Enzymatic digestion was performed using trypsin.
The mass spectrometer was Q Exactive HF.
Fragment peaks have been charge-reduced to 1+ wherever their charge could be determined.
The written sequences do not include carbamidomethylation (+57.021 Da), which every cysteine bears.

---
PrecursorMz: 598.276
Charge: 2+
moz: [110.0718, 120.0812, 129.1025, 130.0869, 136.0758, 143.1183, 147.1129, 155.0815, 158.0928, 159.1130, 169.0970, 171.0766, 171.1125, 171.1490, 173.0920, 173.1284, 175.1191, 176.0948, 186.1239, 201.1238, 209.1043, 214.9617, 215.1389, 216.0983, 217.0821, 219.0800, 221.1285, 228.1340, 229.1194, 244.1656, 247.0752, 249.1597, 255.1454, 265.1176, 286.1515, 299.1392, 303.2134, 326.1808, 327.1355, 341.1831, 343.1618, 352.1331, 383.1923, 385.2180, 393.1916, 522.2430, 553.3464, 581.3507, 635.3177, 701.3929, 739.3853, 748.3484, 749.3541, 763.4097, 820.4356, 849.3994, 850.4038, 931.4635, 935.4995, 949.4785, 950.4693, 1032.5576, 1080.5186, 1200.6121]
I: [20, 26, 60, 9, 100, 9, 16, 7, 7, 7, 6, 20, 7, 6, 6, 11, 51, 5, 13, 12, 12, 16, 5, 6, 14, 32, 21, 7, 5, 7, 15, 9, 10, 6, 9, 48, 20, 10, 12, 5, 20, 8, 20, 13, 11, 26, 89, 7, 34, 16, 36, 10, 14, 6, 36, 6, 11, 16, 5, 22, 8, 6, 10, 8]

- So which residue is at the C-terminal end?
  Arginine (R)

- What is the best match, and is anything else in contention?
  DMEGKIESMR, 0.99

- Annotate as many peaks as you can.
  y1: 175.1191
y7: 820.4356
y5: 635.3177
a2: 219.0800
y8: 949.4785
y8-H2O: 931.4635
b2: 247.0752
y3: 393.1916
y9: 1080.5186
y1-NH3: 158.0928
y6: 763.4097

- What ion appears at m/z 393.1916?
  The signal at m/z 393.1916 corresponds to y3, namely the last 3 residues (SMR), charge 1+.

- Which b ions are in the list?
  b2.

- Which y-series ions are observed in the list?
  y1, y3, y5, y6, y7, y8 and y9.